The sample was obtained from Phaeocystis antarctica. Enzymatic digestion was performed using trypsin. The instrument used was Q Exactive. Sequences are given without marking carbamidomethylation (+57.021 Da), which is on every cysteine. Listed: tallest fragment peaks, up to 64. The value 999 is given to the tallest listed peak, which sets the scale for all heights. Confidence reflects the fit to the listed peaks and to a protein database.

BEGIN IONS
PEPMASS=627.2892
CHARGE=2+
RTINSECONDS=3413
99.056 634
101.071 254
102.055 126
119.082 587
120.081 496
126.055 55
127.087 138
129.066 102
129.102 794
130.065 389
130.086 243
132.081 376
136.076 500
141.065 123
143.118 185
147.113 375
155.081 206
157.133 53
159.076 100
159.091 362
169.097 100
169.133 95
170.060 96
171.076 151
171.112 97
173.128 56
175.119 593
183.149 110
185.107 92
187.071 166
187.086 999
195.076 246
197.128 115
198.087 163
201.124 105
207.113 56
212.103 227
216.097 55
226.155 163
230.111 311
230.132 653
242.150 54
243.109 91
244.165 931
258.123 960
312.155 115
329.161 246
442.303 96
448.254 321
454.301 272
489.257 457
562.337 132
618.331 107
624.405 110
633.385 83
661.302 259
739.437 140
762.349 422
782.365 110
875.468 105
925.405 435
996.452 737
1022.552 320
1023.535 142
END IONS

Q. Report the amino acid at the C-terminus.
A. Residue: arginine (R).

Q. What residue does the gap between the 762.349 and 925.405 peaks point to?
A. The match is tyrosine (Y): gap 163.056, residue mass 163.063.

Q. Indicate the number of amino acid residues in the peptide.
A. Residue count: 10.

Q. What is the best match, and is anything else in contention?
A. AWAYTGDWQR
Reliability: high
Not ruled out: none

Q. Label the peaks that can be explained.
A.
101.071 Imm-Q
136.076 Imm-Y
159.091 Imm-W
175.119 y1
230.132 a2
258.123 b2
329.161 b3
489.257 y3
661.302 y5
762.349 y6
925.405 y7
996.452 y8

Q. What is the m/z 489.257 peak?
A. m/z 489.257 is due to y3, that is, the last 3 residues (WQR), charge 1+.